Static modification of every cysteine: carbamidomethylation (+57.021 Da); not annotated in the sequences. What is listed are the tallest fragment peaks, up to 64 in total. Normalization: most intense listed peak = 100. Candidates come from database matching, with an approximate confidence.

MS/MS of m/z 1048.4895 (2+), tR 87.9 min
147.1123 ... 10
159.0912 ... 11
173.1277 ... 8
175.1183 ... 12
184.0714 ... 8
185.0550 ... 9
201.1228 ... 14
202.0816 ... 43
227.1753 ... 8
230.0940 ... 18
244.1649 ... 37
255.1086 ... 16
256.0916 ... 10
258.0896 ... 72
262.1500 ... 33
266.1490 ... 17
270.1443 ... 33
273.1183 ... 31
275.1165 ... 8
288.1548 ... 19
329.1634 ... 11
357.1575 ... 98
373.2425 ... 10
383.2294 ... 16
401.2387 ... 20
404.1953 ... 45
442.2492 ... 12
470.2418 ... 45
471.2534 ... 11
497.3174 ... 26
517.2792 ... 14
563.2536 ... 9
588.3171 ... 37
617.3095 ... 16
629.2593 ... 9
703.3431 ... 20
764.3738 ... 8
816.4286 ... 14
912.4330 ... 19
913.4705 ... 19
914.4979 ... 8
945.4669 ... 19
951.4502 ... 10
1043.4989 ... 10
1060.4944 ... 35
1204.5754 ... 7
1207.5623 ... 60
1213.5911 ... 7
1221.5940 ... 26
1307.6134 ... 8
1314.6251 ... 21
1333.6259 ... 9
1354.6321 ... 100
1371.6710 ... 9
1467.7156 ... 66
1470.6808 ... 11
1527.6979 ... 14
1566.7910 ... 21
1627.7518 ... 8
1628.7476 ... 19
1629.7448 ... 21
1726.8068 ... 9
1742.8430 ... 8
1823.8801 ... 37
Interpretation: NSAPCVIFFDELDALCPK
Chance of being right: 0.90
Mods: only the fixed ones
Calculated mass: 2094.9754 Da
Bond coverage: 16 of 17
Precursor neutral mass: 2094.964 Da
Fragment ions:
- y1, 147.1123
- y2, 244.1649
- y3, 404.1953
- y4, 517.2792
- y5, 588.3171
- y6, 703.3431
- y7, 816.4286
- y8, 945.4669
- y9, 1060.4944
- y10, 1207.5623
- y11, 1354.6321
- y12, 1467.7156
- y13, 1566.7910
- y14, 1726.8068
- y15, 1823.8801
- y15++, 912.4330
- b2, 202.0816
- b3, 273.1183
- b2-H2O, 184.0714
- b2-NH3, 185.0550
- b3-H2O, 255.1086
- b3-NH3, 256.0916
- internal-PC-CO, 230.0940
- internal-PC, 258.0896
- internal-PCV, 357.1575
- internal-PCVI, 470.2418
- internal-PCVIF, 617.3095
- internal-PCVIFF, 764.3738

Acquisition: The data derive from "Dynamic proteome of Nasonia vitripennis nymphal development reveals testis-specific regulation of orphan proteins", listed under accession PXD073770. Derived from Nasonia vitripennis. Cleaved with trypsin. The measurements were made on Q Exactive HF.